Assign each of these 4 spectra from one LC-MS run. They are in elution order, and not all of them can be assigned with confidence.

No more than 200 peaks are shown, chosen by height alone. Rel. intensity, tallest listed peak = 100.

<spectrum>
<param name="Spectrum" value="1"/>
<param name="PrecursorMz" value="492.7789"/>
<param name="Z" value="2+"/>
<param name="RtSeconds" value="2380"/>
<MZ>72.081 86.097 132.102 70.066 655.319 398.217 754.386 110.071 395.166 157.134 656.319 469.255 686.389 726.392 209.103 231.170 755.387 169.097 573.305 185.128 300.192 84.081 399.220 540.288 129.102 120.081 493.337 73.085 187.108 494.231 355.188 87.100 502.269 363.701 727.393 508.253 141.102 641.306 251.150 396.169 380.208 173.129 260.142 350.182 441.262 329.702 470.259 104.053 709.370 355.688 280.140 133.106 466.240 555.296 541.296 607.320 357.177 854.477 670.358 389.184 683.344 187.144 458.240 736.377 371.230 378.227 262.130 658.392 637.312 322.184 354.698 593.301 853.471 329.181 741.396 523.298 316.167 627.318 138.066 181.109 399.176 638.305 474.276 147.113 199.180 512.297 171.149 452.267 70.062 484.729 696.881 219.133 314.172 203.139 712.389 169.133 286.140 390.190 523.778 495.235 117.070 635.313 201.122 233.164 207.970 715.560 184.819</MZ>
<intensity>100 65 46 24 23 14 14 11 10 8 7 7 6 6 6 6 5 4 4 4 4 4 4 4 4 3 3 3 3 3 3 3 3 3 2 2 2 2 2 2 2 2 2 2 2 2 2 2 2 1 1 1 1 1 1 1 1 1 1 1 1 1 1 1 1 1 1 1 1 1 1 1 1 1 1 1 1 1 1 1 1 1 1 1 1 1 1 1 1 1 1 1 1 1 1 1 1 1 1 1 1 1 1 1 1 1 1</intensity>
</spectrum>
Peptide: FLHAADVVL
Assignment confidence: 0.95
Ions assigned: 72.081 -> V immonium; 73.085 -> V immonium isotope; 86.097 -> L/I immonium; 87.100 -> L/I immonium isotope; 110.071 -> H immonium; 120.081 -> F immonium; 132.102 -> y1; 133.106 -> y1 isotope; 181.109 -> HA-CO internal; 209.103 -> HA internal; 231.170 -> y2; 233.164 -> a2; 251.150 -> LH internal; 280.140 -> HAA internal; 286.140 -> ADV internal; 314.172 -> DVV internal; 322.184 -> LHA internal; 357.177 -> AADV internal; 380.208 -> b3-H2O; 395.166 -> HAAD internal; 396.169 -> HAAD internal isotope; 398.217 -> b3; 399.220 -> b3 isotope; 441.262 -> a4; 469.255 -> b4; 470.259 -> b4 isotope; 512.297 -> a5; 540.288 -> b5; 541.296 -> b5 isotope; 637.312 -> b6-H2O; 655.319 -> b6; 656.319 -> b6 isotope; 726.392 -> a7; 727.393 -> a7 isotope; 736.377 -> b7-H2O; 754.386 -> b7; 755.387 -> b7 isotope

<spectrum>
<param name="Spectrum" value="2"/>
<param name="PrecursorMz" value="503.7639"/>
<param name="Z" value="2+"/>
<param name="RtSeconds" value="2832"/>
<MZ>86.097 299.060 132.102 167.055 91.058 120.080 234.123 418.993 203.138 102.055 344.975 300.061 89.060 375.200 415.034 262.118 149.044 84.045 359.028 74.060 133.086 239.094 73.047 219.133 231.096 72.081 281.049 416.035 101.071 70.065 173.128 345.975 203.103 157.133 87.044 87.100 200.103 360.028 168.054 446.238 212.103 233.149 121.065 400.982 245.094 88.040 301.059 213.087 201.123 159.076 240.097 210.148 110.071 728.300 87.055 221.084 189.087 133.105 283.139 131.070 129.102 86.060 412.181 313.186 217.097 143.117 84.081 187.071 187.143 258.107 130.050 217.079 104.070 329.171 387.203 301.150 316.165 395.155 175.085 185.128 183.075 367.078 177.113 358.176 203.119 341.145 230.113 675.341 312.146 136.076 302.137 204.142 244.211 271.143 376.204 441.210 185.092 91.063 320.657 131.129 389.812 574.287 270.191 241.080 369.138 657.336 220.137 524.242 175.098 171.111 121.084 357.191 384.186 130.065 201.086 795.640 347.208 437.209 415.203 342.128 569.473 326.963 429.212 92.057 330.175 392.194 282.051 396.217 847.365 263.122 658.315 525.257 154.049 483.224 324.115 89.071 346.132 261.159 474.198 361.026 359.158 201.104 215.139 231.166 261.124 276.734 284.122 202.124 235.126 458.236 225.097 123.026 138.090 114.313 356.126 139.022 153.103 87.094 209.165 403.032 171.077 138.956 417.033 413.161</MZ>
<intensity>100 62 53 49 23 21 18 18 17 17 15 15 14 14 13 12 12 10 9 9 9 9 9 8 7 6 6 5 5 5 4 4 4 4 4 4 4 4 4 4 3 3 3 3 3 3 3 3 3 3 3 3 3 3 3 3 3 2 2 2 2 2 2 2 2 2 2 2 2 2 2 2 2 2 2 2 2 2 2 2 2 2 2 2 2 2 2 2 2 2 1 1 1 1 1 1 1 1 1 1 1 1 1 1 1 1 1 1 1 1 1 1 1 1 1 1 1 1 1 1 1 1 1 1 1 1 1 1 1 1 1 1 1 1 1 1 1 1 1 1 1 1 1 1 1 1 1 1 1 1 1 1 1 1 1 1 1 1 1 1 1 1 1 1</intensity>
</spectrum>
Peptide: NFLAQTEAL
Assignment confidence: 0.95
Ions assigned: 74.060 -> T immonium; 84.045 -> E-H2O immonium; 86.097 -> L/I immonium; 87.055 -> a1; 101.071 -> Q immonium; 102.055 -> E immonium; 120.080 -> F immonium; 121.084 -> F immonium isotope; 132.102 -> y1; 133.105 -> y1 isotope; 185.128 -> y2-H2O; 203.138 -> y2; 204.142 -> y2 isotope; 234.123 -> a2; 235.126 -> a2 isotope; 245.094 -> b2-NH3; 262.118 -> b2; 263.122 -> b2 isotope; 283.139 -> AQT-H2O internal; 301.150 -> AQT internal; 313.186 -> LAQ internal; 347.208 -> a3; 357.191 -> b3-H2O; 358.176 -> b3-NH3; 375.200 -> b3; 376.204 -> b3 isotope; 429.212 -> b4-NH3; 446.238 -> b4; 657.336 -> b6-H2O; 658.315 -> b6-NH3; 675.341 -> b6

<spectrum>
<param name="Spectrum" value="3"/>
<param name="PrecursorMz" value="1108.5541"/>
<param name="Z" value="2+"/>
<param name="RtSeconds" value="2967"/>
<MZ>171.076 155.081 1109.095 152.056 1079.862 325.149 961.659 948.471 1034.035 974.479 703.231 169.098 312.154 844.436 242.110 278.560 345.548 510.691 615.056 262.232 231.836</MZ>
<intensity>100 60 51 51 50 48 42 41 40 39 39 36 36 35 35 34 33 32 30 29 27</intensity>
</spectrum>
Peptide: unidentified

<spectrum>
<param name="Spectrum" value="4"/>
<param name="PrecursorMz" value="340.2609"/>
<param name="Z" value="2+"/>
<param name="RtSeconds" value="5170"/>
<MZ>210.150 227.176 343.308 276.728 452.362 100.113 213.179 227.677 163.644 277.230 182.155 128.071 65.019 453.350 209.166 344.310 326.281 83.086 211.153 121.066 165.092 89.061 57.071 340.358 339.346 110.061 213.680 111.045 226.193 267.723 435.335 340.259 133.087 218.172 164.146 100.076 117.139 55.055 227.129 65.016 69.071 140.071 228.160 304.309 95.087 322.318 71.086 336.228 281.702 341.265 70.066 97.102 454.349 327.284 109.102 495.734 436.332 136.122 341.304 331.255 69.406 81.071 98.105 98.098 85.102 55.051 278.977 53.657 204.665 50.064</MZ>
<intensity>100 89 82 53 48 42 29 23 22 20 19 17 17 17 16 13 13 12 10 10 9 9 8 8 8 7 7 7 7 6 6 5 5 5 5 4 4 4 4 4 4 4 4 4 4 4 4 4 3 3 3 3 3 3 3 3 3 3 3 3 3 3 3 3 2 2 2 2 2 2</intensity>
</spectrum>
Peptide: unassigned

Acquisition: Species: Homo sapiens. The peptides were not produced by a protease digestion step. Spectrometer: Q Exactive HF.